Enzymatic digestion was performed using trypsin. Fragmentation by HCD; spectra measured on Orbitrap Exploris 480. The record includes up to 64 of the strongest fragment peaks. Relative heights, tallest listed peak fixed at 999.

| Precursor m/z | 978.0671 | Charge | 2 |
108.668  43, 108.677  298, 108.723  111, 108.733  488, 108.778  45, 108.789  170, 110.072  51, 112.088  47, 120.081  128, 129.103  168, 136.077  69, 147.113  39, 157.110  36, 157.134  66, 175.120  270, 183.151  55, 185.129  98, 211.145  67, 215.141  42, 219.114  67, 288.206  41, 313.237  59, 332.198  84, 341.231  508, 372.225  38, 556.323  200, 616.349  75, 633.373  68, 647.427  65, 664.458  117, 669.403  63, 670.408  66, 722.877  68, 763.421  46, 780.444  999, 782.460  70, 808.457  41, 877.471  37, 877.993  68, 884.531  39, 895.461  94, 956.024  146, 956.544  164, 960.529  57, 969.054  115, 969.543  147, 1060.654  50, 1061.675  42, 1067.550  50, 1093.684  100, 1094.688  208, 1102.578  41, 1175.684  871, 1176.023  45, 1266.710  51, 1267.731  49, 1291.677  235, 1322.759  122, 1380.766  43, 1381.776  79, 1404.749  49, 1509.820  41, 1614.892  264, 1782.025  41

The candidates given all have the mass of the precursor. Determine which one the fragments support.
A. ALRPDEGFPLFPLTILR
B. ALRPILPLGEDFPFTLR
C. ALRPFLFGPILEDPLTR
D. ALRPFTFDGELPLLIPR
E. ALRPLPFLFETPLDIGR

The answer is B.

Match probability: 99%
Ions assigned: 112.088 -> Imm-R-NH3 | 120.081 -> Imm-F | 157.110 -> y1-H2O | 157.134 -> a2 | 175.120 -> y1 | 183.151 -> internal PI-CO | 185.129 -> b2 | 211.145 -> internal PI | 215.141 -> internal TL | 288.206 -> y2 | 313.237 -> a3 | 341.231 -> b3 | 372.225 -> y3-NH3 | 616.349 -> y5-NH3 | 633.373 -> y5 | 647.427 -> b6-NH3 | 664.458 -> b6 | 763.421 -> y6-NH3 | 780.444 -> y6 | 895.461 -> y7 | 969.054 -> parent-H2O^2 | 969.543 -> parent-NH3^2 | 1060.654 -> b10 | 1175.684 -> b11 | 1291.677 -> y11 | 1322.759 -> b12 | 1404.749 -> y12 | 1614.892 -> y14